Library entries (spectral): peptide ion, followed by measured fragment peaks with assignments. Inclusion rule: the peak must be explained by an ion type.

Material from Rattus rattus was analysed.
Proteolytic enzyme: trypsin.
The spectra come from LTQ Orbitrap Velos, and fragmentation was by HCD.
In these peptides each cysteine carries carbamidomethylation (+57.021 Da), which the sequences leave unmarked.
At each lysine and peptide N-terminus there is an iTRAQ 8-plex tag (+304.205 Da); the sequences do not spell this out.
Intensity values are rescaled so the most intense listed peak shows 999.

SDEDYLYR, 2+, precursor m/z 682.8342
112.09	60	imm(R-NH3)
136.08	999	imm(Y)
158.09	199	y1-NH3+
175.12	397	y1+
217.08	49	internal DE-CO
227.07	67	internal DE-H2O
245.08	201	internal DE
249.16	230	internal YL-CO
251.10	115	internal DY-CO
277.15	71	internal YL
279.10	57	internal DY
321.16	184	y2-NH3+
338.18	72	y2+
360.10	90	internal DED
392.24	37	b1+
507.27	130	b2+
614.33	117	y4+
636.31	37	b3+
751.34	119	b4+
Confidence: 99%